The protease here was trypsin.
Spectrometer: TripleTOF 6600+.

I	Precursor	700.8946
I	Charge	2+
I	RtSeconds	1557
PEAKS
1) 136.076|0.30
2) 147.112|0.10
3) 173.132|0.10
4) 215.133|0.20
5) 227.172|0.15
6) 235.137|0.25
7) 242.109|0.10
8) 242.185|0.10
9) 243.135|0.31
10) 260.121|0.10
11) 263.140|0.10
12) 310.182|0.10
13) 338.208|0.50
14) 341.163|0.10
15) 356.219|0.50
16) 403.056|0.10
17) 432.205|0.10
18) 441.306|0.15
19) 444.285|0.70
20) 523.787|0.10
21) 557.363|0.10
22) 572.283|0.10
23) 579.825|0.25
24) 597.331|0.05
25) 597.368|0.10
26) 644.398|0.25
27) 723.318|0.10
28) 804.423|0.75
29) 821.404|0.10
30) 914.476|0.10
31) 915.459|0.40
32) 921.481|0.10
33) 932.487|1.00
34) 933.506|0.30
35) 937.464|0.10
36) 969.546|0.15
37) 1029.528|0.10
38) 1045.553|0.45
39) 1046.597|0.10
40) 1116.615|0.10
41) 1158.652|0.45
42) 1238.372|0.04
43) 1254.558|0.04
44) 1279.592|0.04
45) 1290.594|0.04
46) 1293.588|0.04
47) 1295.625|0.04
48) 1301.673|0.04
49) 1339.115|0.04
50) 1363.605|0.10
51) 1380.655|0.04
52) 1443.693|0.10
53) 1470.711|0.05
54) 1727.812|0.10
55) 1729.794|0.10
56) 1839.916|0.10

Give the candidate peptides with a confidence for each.
EILIQC[+57.0215]SLPSIK
Reliability: 99%

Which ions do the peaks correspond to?
147.112 → y1
242.185 → y2-H2O
243.135 → b2
338.208 → b3-H2O
356.219 → b3
444.285 → y4
557.363 → y5
579.825 → y10++
597.368 → b5
644.398 → y6
804.423 → y7
914.476 → y8-H2O
915.459 → y8-NH3
932.487 → y8
1045.553 → y9
1158.652 → y10

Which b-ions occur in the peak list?
b2, b3 and b5.